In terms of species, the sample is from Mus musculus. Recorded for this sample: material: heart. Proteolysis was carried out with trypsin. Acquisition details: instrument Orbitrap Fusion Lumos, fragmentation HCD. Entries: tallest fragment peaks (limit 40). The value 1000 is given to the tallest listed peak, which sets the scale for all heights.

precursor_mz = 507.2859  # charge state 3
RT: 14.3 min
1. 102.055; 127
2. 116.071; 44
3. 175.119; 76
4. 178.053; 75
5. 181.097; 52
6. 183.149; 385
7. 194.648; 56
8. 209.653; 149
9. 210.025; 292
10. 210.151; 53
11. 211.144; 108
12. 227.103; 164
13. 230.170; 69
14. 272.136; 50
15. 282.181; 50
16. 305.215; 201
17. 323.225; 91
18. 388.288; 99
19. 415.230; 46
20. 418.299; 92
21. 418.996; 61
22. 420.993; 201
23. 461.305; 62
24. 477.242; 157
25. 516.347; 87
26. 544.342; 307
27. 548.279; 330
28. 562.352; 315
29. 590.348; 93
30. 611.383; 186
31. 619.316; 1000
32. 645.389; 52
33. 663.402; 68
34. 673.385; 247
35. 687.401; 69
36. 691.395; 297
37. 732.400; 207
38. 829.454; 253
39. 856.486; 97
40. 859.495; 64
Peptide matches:
  EK[TMTpro]EPIAASTNR	confident, 99%
Modified residues: a TMTpro tag on K2
Elemental formula: C58[13C]7H111N17[15N]2O22
Precursor mass error: +2.1 ppm
Share of listed intensity explained: 68%
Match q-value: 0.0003
Protein: Spectrin alpha chain, non-erythrocytic 1 (Sptan1, P16546)
Position in protein: 802-812
Protein's organism: Mus musculus
Observed mass: 1518.836 Da
Residues the ladder does not order: E1-K2, S8-N10
Fragment matches: 102.055 a1, 175.119 y1, 183.149 int(PI-CO), 211.144 int(PI), 227.103 int(EP), 272.136 y2-NH3, 282.181 int(PIA), 305.215 whole tag, 415.230 y8++, 477.242 y4, 544.342 b2-H2O, 548.279 y5, 562.352 b2, 619.316 y6, 663.402 a3, 673.385 b3-H2O, 691.395 b3, 732.400 y7, 829.454 y8